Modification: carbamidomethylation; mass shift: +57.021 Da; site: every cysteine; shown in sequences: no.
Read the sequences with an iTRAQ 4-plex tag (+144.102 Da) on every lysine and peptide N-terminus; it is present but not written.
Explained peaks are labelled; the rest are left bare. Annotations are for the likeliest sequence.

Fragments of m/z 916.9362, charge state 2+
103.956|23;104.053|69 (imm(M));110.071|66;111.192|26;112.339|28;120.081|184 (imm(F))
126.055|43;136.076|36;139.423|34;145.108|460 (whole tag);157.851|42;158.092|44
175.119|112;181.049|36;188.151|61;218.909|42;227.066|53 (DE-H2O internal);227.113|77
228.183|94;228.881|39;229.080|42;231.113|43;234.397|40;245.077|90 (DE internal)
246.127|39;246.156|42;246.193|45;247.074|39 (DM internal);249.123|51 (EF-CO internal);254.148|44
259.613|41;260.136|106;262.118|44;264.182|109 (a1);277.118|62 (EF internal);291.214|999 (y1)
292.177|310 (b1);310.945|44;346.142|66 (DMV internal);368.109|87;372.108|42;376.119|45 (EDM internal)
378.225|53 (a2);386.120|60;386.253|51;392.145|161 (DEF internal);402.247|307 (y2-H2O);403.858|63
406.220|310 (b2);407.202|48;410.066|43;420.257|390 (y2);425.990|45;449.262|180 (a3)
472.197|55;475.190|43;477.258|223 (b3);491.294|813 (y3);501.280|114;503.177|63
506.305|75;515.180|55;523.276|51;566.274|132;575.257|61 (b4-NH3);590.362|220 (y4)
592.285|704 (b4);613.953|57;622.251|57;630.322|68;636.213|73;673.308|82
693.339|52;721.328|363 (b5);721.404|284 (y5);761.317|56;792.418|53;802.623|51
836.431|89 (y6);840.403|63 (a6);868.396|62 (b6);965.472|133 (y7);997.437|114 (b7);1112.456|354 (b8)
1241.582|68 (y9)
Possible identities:
1. FNADEFEDMVAEK - 99%
Modifications: only the fixed ones
Calculated mass: 1831.8542 Da
Intensity explained: 72%
Backbone bonds with an ion: 12 of 12
Measured neutral mass: 1831.858 Da
Order not fixed by the main ion series: none

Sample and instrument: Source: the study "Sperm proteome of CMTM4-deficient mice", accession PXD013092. Taxon: Mus musculus. Sample conditions: material: sperm; itraq mix: Cmtm4 knockout and wild type. Protease for the digest: trypsin. MS/MS acquired on Q Exactive.